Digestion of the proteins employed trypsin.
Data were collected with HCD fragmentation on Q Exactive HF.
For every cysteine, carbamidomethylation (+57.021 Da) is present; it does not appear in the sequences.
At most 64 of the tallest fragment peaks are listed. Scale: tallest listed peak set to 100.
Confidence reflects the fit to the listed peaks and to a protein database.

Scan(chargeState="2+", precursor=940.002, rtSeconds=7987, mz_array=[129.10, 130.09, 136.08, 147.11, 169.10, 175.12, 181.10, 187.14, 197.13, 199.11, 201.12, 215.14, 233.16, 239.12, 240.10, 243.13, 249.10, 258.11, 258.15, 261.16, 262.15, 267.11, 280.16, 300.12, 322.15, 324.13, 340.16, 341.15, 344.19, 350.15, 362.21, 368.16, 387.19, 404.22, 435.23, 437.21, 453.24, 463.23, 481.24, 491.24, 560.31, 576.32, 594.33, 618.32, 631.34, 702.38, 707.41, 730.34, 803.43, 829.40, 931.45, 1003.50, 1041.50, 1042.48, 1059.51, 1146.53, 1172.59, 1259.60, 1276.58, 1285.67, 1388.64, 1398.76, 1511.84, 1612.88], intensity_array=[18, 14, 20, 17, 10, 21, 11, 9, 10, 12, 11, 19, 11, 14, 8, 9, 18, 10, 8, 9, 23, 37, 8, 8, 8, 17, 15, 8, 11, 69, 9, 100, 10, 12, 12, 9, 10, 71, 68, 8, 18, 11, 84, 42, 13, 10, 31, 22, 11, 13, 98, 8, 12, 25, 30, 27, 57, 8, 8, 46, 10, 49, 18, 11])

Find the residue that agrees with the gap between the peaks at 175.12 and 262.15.
Here the gap is 87.03, a match for serine (S) with its residue mass of 87.03.

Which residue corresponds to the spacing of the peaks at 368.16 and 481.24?
The residue matching the gap of 113.08 is leucine or isoleucine (L/I), residue mass 113.08.

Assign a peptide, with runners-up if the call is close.
[Acetyl]-SHTILLLQPTDNIESR 99%

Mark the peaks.
175.12 = y1 | 181.10 = int. PT-18 | 187.14 = int. TI-28 | 197.13 = int. TI-18 | 199.11 = int. PT | 215.14 = int. TI | 239.12 = a2 | 243.13 = int. IE | 249.10 = b2-18 | 262.15 = y2 | 267.11 = b2 | 340.16 = a3 | 350.15 = b3-18 | 368.16 = b3 | 453.24 = a4 | 463.23 = b4-18 | 481.24 = b4 | 576.32 = b5-18 | 594.33 = b5 | 618.32 = y5 | 631.34 = b11(2+) | 707.41 = b6 | 931.45 = y8 | 1041.50 = y9-18 | 1042.48 = y9-17 | 1059.51 = y9 | 1172.59 = y10 | 1285.67 = y11 | 1398.76 = y12 | 1511.84 = y13 | 1612.88 = y14

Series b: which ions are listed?
b2, b3, b4, b5, b6 and b11.

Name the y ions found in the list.
y1, y2, y5, y8, y9, y10, y11, y12, y13 and y14.